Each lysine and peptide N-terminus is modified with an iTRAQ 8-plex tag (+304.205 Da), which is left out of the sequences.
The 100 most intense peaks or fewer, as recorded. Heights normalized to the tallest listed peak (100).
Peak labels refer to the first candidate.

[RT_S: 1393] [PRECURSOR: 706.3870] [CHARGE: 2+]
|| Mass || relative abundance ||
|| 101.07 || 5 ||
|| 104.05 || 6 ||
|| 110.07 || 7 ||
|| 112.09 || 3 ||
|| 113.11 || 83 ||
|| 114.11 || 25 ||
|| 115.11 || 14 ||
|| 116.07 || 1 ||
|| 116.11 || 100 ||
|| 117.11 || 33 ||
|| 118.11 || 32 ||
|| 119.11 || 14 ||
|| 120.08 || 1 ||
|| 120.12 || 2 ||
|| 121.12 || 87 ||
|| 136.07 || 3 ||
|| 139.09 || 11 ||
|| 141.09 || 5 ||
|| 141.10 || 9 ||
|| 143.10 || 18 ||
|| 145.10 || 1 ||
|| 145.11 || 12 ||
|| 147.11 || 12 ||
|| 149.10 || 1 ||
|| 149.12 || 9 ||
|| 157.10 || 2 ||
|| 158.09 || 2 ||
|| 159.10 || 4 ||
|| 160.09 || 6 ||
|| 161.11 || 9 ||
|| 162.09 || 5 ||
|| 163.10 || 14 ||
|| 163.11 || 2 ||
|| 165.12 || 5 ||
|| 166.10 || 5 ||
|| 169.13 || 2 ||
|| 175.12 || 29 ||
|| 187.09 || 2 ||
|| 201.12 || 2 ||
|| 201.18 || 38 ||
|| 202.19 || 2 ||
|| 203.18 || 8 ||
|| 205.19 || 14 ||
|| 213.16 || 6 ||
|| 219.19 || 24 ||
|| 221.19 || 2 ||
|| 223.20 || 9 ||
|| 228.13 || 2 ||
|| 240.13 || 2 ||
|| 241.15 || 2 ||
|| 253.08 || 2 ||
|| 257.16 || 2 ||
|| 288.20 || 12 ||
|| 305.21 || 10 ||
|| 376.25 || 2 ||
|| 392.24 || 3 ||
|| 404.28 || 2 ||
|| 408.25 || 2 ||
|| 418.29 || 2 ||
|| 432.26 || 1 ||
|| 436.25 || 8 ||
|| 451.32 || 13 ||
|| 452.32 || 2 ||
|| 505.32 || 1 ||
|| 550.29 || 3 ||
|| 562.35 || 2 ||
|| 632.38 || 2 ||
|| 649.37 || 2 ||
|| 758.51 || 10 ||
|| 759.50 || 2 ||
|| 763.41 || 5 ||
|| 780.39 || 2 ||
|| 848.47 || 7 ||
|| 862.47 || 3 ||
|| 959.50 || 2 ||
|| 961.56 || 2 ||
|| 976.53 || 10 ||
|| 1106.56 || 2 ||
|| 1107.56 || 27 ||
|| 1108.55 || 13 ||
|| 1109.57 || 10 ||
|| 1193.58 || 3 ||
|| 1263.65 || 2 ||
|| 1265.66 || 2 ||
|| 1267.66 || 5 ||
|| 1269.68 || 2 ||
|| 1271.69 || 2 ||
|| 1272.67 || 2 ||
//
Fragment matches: 175.12 = y1, 432.26 = y4, 632.38 = y6, 763.41 = y7, 862.47 = y8, 976.53 = y9, 436.25 = b1, 550.29 = b2, 649.37 = b3, 780.39 = b4, 158.09 = y1-NH3, 257.16 = y2-NH3, 959.50 = y9-NH3, 408.25 = a1, 104.05 = imm. M, 112.09 = imm. R-NH3, 305.21 = cleaved tag, 113.11 = reporter ion, 114.11 = reporter ion, 115.11 = reporter ion, 116.11 = reporter ion, 117.11 = reporter ion, 118.11 = reporter ion, 119.11 = reporter ion, 120.12 = reporter ion, 121.12 = reporter ion
Sequences that fit:
1. MNVMTVGTVR (0.99)
Mods: only the fixed ones; Backbone bonds with an ion: 6 of 9; Species: Acanthochromis polyacanthus; Measured neutral mass: 1410.759 Da; Order taken from the database: T5-V6, G7-V9

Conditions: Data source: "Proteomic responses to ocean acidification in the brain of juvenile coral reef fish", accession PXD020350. The specimen is from Acanthochromis polyacanthus. Experimental condition: material: whole brain; time: juvenile, 5 weeks old; extract: protein, tryptic peptides, SCX fractionated; mixed channels: control and elevated CO2 (short-term, long-term, inter-generational) for sensitive and tolerant parental phenotypes. Peptides were generated by digestion with trypsin. These spectra were measured on Q Exactive HF.